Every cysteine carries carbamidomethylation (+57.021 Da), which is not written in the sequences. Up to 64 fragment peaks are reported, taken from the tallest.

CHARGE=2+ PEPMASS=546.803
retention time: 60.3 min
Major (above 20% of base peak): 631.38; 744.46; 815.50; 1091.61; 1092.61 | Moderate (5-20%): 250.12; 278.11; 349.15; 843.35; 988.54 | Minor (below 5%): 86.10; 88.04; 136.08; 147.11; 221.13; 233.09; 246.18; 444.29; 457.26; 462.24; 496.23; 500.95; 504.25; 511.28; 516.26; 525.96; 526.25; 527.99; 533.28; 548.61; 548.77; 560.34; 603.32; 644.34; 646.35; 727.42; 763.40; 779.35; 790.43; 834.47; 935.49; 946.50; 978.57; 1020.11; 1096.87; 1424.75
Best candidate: NYALANSLVK (0.99)
Mods: none | Chemical formula: C49H81N13O15 | Calculated mass: 1091.5975 Da | Matched intensity: 70% | Bonds covered: 7 of 9 | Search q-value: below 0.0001 | Observed mass: 1091.591 Da
Interpreted peaks:
| m/z | ion |
|---|---|
| 1092.61 | precursor |
| 815.50 | y8 |
| 744.46 | y7 |
| 631.38 | y6 |
| 250.12 | a2 |
| 278.11 | b2 |
| 349.15 | b3 |
| 86.10 | immonium L/I |
| 462.24 | b4 |
| 560.34 | y5 |
| 136.08 | immonium Y |
| 946.50 | b9 |
| 978.57 | y9 |
| 147.11 | y1 |
| 533.28 | b5 |
| 246.18 | y2 |

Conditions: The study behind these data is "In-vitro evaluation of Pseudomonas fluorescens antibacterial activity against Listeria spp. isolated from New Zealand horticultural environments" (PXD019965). Species sampled: Pseudomonas fluorescens. Recorded for this sample: material: cells; medium: BHI broth; time: 24 h growth; extract: whole-cell lysate, tryptic digest. enzyme=trypsin. The data come from TripleTOF 6600.